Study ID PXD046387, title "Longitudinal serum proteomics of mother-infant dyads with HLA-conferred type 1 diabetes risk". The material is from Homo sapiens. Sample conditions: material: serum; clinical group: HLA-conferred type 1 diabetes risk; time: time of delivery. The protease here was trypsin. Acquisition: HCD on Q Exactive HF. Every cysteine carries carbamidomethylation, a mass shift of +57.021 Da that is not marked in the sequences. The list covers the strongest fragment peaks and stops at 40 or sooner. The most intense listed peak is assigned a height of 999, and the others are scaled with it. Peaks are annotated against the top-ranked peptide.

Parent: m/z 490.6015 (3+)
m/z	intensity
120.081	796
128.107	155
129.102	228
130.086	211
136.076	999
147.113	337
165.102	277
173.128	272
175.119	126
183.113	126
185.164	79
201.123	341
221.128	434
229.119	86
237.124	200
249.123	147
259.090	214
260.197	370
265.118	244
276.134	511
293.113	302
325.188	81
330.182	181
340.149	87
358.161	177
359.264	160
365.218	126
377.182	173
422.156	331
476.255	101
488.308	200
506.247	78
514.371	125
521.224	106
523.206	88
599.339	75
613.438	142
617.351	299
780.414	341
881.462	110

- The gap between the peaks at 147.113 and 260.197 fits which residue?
  Gap of 113.084 observed, consistent with residue mass 113.084 for leucine or isoleucine (L/I).

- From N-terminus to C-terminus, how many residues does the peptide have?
  A total of 12 residues.

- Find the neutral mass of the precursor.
  Evaluating 3 × (m/z − 1.00728) gives 1468.783 Da.

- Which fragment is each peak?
  147.113 y1+ +K
260.197 y2+ +L
359.264 y3+ +V
488.308 y4+ +E
617.351 y5+ +E
780.414 y6+ +Y
881.462 y7+ +T
201.123 b2+ +VT
476.255 b4+ +FQ
129.102 y1-H2O+
130.086 y1-NH3+
599.339 y5-H2O+
183.113 b2-H2O+
330.182 b3-H2O+
173.128 a2+
221.128 internal TF-CO
229.119 internal EV
237.124 internal TY-CO
249.123 internal TF
265.118 internal TY
276.134 internal FQ
293.113 internal YE
340.149 internal EEV-H2O
358.161 internal EEV
377.182 internal TFQ
422.156 internal YEE
521.224 internal YEEV
523.206 internal TYEE
120.081 F immonium
136.076 Y immonium

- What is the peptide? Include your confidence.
  VTFQLTYEEVLK [firm]

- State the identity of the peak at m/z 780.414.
  The ion at m/z 780.414 is y6+, corresponding to the last 6 residues (YEEVLK), charge 1+.

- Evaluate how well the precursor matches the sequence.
  The calculated value is m/z 490.6011, and the resulting error is +0.9 ppm.